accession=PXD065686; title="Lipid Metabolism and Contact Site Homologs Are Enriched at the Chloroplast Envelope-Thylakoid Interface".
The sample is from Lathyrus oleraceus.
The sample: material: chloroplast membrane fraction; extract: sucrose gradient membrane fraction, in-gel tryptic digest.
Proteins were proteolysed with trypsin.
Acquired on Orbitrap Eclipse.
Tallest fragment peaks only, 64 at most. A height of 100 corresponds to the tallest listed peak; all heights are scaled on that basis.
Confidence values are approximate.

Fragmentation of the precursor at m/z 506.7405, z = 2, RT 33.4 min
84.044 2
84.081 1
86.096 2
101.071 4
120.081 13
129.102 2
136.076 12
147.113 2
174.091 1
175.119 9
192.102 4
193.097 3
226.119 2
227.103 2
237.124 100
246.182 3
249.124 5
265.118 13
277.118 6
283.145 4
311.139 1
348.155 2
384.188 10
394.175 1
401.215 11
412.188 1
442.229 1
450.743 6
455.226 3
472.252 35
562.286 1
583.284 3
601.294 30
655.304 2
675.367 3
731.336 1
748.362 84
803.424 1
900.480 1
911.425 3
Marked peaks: 175.12 = y1 +R | 401.22 = y3 +PE | 472.25 = y4 +A | 601.29 = y5 +E | 748.36 = y6 +F | 911.43 = y7 +Y | 265.12 = b2 +TY | 412.19 = b3 +F | 455.23 = y4-NH3 | 583.28 = y5-H2O | 731.34 = y6-NH3 | 394.18 = b3-H2O | 237.12 = a2 | 384.19 = a3 | 227.10 = internal-PE | 249.12 = internal-FE-CO | 277.12 = internal-FE | 283.15 = internal-YF-CO | 311.14 = internal-YF | 348.16 = internal-FEA | 84.04 = imm. E-H2O | 120.08 = imm. F | 136.08 = imm. Y
Best candidate: TYFEAPER [0.99]
Elemental formula: C46H65N11O15; Calculated mass: 1011.4662 Da; Error: +0.3 ppm; Explained intensity: 89%; Measured neutral mass: 1011.466 Da
Another precursor seems to contribute: IPQISNDVK, charge 2, m/z 507.29; its peaks: 147.11 = y1 | 246.18 = y2 | 562.29 = y5 | 675.37 = y6 | 803.42 = y7 | 900.48 = y8